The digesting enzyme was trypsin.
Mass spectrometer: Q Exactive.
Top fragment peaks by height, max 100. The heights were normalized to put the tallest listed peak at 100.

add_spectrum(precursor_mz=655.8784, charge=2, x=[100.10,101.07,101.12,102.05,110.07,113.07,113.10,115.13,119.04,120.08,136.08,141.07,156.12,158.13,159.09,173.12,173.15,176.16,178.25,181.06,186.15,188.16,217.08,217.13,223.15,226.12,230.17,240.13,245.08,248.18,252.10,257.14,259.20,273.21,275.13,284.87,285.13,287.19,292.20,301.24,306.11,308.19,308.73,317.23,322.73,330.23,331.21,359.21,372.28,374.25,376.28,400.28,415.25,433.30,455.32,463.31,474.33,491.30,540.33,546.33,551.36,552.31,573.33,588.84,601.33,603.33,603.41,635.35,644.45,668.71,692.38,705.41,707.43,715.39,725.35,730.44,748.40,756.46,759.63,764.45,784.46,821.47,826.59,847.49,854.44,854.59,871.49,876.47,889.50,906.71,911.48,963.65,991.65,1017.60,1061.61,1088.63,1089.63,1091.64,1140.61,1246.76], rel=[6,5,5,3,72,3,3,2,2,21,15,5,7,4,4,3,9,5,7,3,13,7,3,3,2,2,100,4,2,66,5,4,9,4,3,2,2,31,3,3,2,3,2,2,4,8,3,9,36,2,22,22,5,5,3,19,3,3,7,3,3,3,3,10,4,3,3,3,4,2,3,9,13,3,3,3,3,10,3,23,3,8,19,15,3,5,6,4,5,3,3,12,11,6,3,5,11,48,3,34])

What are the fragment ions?
376.28 [y1], 463.31 [y2], 707.43 [y4], 764.45 [y5], 287.19 [b1], 400.28 [b2], 847.49 [y6-CH4SO], 540.33 [b4-CH4SO], 784.46 [b6-CH4SO], 871.49 [b7-CH4SO], 259.20 [a1], 372.28 [a2], 120.08 [imm(F)], 230.17 [intact tag]

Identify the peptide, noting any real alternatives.
[TMT6plex]-GLM[Oxidation]GPFSK[TMT6plex]
Assignment confidence: very strong, 98%